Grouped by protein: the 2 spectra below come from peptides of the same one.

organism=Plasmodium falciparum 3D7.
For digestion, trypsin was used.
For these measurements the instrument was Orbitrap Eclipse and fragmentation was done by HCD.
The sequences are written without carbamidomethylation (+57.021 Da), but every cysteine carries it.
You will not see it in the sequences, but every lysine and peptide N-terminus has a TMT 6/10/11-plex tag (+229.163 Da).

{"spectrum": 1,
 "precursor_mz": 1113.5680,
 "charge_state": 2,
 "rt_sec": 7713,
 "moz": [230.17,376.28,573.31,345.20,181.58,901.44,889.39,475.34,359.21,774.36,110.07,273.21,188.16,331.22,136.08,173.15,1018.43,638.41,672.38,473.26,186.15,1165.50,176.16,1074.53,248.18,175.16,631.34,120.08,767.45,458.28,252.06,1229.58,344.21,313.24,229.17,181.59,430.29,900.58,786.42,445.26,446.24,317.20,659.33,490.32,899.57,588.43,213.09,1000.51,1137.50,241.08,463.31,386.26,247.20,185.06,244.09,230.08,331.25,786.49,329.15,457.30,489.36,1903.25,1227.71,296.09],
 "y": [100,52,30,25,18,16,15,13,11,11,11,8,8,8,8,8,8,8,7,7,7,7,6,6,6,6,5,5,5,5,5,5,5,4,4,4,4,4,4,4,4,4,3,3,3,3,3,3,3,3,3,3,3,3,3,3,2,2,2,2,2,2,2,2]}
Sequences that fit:
1. DIDVNDVNDLES(ph)IVK (99%)
Marked peaks:
ion	m/z
tag ion	230.17
a(1)	317.20
internal-DVN	329.15
b(1)	345.20
y(1)	376.28
a(2)	430.29
b(2)	458.28
y(2)	475.34
b(3)	573.31
y(3)	588.43
b(4)	672.38
b(5)	786.42
y(5)-H3PO4	786.49
y(6)-H3PO4	899.57
b(6)	901.44
b(7)	1000.51
y(9)-H3PO4	1227.71
b(9)	1229.58

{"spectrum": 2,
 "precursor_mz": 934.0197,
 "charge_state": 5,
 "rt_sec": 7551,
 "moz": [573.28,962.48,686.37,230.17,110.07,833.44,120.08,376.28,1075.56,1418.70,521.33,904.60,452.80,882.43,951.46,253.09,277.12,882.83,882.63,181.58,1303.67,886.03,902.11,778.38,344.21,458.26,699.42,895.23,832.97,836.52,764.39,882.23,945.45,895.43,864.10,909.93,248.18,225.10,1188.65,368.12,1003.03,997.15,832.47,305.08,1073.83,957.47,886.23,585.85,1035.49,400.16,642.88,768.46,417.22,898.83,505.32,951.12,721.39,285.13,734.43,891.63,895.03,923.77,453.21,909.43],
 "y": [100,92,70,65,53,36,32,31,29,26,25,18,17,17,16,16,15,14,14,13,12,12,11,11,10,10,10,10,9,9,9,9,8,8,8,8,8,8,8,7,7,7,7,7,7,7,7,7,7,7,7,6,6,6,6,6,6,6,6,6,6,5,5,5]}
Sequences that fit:
1. NNDIFEILDDHFDEDS(ph)DRPEDM(ox)NS(ph)INEHGNKK (99%)
Marked peaks:
ion	m/z
H immonium	110.07
F immonium	120.08
internal-DH-CO	225.10
tag ion	230.17
internal-DH	253.09
internal-FE	277.12
internal-HF	285.13
b(1)	344.21
internal-DDH	368.12
y(1)	376.28
internal-DHF	400.16
y(4)^2	452.80
b(2)	458.26
y(5)^2	521.33
b(3)	573.28
y(6)^2	585.85
y(7)^2	642.88
b(4)	686.37
y(8)^2	699.42
b(11)^2	778.38
b(5)	833.44
y(4)	904.60
b(13)^2	909.43
b(13)^2 M+1	909.93
b(6)-NH3	945.45
b(6)	962.48
y(13)^2	1035.49
b(7)	1075.56
b(8)	1188.65
b(9)	1303.67
b(10)	1418.70

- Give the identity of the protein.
  ATP-dependent RNA helicase DDX60, putative (PF3D7_0903400, Q8I3B4).